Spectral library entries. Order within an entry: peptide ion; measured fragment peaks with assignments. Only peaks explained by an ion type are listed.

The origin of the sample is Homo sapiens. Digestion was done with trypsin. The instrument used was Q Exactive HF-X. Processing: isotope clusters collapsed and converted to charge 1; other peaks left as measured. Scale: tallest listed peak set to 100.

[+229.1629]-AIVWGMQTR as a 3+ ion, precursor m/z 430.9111
101.071 7 immonium Q; 104.053 8 immonium M; 112.087 3 immonium R-NH3; 158.093 9 y1-NH3; 159.092 96 immonium W
161.075 6 int(GM-CO); 175.119 18 y1; 189.070 3 int(GM); 212.103 3 int(QT-H2O); 230.114 2 int(QT)
230.171 21 whole tag; 244.109 3 int(WG); 259.141 7 y2-NH3; 260.107 2 int(MQ); 273.213 13 a1
276.167 8 y2; 301.208 66 b1; 317.129 3 int(GMQ); 386.215 3 y3-H2O; 386.297 24 a2
387.200 9 y3-NH3; 404.226 17 y3; 414.292 100 b2; 485.366 10 a3; 513.361 44 b3
535.267 13 y4; 575.262 3 y5-NH3; 592.289 55 y5; 699.442 2 b4; 756.463 5 b5
761.343 3 y6-NH3; 778.369 13 y6
Probability: 0.99

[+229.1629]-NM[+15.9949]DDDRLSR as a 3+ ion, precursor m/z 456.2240
112.087 11 immonium R-NH3; 157.109 5 y1-H2O; 158.093 7 y1-NH3; 175.120 100 y1; 230.171 41 whole tag
262.152 7 y2; 266.173 15 y4++; 315.173 5 y5-NH3++; 316.219 9 a1; 344.215 19 b1
372.687 2 y6-NH3++; 375.236 7 y3; 381.200 9 y6++; 542.279 7 b3-CH4SO; 646.365 47 y5
657.306 11 b4-CH4SO
Probability: 0.99